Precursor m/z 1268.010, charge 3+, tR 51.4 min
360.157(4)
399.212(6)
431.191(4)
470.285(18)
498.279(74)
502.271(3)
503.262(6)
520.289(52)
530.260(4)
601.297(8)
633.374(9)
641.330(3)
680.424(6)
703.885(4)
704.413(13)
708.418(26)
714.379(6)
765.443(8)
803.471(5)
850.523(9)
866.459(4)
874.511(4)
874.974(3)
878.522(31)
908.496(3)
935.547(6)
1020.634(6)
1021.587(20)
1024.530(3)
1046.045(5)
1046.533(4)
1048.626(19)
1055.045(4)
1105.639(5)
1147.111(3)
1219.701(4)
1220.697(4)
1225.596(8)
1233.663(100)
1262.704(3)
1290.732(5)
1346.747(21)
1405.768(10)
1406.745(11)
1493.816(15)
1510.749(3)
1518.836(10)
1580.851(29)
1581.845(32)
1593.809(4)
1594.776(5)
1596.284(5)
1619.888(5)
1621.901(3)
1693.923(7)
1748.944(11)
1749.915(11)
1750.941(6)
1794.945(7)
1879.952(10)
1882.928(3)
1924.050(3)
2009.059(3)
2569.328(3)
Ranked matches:
1) (+57.02)-RGGAVPIGIGIGNADITEMQTISFIPDFAVAIPTFR	tentative
Measured neutral mass: 3801.008 Da
Fragment assignments: 520.289 [y4]; 633.374 [y5]; 704.413 [y6]; 803.471 [y7]; 874.511 [y8]; 1021.587 [y9]; 1233.663 [y11]; 1346.747 [y12]; 1493.816 [y13]; 1580.851 [y14]; 1693.923 [y15]; 399.212 [b4]; 498.279 [b5]; 708.418 [b7]; 765.443 [b8]; 878.522 [b9]; 935.547 [b10]; 1048.626 [b11]; 1105.639 [b12]; 1219.701 [b13]; 1290.732 [b14]; 1405.768 [b15]; 1518.836 [b16]; 1619.888 [b17]; 1748.944 [b18]; 874.974 [b18^2]; 1879.952 [b19]; 1055.045 [b21^2]; 2569.328 [b25]; 502.271 [y4-18]; 503.262 [y4-17]; 1510.749 [y28-17^2]; 866.459 [b18-17^2]; 1046.045 [b21-18^2]; 1046.533 [b21-17^2]; 470.285 [a5]; 680.424 [a7]; 850.523 [a9]; 1020.634 [a11]; 360.157 [internal PDF]; 431.191 [internal PDFA]; 530.260 [internal PDFAV]; 601.297 [internal PDFAVA]; 1220.697 [b13 M+1]; 1581.845 [y14 M+1]

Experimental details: The sample was obtained from Sus scrofa domesticus. The sample: material: decellularized heart extracellular matrix hydrogel. The protease used was trypsin. These are HCD spectra acquired on Q Exactive HF.